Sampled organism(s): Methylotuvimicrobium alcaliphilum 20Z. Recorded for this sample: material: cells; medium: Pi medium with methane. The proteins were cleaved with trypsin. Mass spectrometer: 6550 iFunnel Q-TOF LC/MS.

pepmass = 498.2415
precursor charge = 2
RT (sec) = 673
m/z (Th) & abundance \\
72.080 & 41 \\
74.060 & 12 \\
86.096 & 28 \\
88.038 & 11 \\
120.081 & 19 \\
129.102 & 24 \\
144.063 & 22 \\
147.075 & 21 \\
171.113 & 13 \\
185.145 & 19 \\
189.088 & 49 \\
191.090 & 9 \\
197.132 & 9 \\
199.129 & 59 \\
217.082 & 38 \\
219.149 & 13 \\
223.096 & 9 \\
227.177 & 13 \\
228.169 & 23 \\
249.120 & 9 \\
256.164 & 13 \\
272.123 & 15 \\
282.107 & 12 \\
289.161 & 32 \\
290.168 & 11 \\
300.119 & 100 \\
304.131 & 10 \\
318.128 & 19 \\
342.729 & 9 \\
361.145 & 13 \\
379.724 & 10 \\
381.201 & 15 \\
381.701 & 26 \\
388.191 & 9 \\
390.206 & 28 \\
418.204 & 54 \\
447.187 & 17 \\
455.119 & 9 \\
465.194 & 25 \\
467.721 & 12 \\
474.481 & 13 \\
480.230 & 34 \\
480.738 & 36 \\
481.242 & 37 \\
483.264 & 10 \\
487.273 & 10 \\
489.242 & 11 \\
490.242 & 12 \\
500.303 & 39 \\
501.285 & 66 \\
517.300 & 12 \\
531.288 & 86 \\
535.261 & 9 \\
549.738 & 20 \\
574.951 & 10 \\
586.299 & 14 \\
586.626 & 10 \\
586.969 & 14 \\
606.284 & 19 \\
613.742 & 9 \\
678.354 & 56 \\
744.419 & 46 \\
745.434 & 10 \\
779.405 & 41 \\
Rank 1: DTTFLENR
Match confidence: confident
Close rivals: none found
Mods: none
Elemental formula: C42H66N12O16
Mass error: -3.5 ppm
Taxon: Methylotuvimicrobium alcaliphilum
Observed mass: 994.468 Da
Order not shown by the fragments: D1-T2, N7-R8
Assignments:
y2	289.161
y3	418.204
y4	531.288
y5	678.354
y6	779.405
y6(2+)	390.206
b2	217.082
b3	318.128
b4	465.194
y6-H2O(2+)	381.201
b3-H2O	300.119
b4-H2O	447.187
a1	88.038
a2	189.088
precursor-H2O(2+)	489.242
imm(T)	74.060
imm(L/I)	86.096
imm(F)	120.081